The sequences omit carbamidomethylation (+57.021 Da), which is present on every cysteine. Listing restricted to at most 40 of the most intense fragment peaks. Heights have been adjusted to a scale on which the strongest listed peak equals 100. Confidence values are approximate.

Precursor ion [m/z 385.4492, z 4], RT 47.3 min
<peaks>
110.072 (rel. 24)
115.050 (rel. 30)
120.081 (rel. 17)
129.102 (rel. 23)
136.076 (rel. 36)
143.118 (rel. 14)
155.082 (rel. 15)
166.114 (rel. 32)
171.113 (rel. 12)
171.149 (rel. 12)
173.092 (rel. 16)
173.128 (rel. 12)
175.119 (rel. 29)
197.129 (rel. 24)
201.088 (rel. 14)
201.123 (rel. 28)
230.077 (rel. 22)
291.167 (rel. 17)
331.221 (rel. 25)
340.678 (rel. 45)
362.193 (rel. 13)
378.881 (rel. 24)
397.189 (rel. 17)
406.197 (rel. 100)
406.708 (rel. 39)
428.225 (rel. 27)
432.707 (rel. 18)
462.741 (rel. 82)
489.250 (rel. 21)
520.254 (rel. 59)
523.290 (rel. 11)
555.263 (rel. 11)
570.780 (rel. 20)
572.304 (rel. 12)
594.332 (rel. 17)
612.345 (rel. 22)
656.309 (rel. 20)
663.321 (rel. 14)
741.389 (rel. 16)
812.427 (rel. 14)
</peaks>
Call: EAVVYLAHTHDGAR
How sure: very high, 99%
Formula: C67H103N21O21 | Matched intensity: 23% | Backbone bonds with an ion: 8 of 13 | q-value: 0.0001 | Protein match: Pumilio homolog 3 (PUM3, Q15397) | Residues: 353-366
Peaks accounted for: 110.072 imm(H), 136.076 imm(Y), 173.092 a2, 175.119 y1, 201.088 b2, 397.189 y7++, 432.707 y8++, 489.250 y9++, 555.263 y5, 570.780 y10++, 656.309 y6

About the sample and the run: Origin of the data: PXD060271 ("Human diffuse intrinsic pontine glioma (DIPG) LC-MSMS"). Organism of origin: Homo sapiens. Digestion protease: trypsin. MS instrument: Q Exactive HF | fragmentation: HCD.